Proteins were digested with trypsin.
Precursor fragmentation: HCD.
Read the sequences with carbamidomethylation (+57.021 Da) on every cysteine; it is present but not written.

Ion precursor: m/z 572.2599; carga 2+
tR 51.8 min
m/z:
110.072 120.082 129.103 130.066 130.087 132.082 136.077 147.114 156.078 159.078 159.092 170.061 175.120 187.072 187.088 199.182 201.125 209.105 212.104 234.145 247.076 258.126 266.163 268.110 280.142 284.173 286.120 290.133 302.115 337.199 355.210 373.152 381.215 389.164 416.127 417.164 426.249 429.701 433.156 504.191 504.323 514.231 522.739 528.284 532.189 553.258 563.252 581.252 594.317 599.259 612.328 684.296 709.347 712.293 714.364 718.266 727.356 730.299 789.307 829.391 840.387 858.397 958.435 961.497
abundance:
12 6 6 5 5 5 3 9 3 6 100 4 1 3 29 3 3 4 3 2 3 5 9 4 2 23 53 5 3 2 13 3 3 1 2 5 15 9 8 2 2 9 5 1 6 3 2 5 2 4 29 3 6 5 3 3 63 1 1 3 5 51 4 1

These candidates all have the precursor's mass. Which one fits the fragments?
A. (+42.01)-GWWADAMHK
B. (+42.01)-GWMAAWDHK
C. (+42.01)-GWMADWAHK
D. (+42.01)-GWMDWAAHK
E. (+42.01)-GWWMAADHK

(+42.01)-GWMDWAAHK, choice D. In terms of matched b and y ions, the counts are 6 for A, 8 for B, 10 for C, 14 for D and 6 for E.

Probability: 99%
Fragment annotation: y(1)+ (147.114), y(2)+ (284.173), y(3)+ (355.210), y(4)+ (426.249), y(5)+ (612.328), y(6)+ (727.356), y(7)+ (858.397), y(7)++ (429.701), y(8)++ (522.739), b(2)+ (286.120), b(3)+ (417.164), b(4)+ (532.189), b(5)+ (718.266), b(6)+ (789.307), y(1)-H2O+ (129.103), y(1)-NH3+ (130.087), y(2)-H2O+ (266.163), y(3)-H2O+ (337.199), y(6)-H2O+ (709.347), y(7)-H2O+ (840.387), y(8)-NH3++ (514.231), b(2)-H2O+ (268.110), a(2)+ (258.126), a(3)+ (389.164), a(4)+ (504.191), precursor-H2O++ (563.252), internal-AH (209.105), internal-MD (247.076), internal-AAH (280.142), internal-DW (302.115), internal-DWA (373.152), internal-WMD (433.156), Imm-H (110.072), Imm-W (159.092)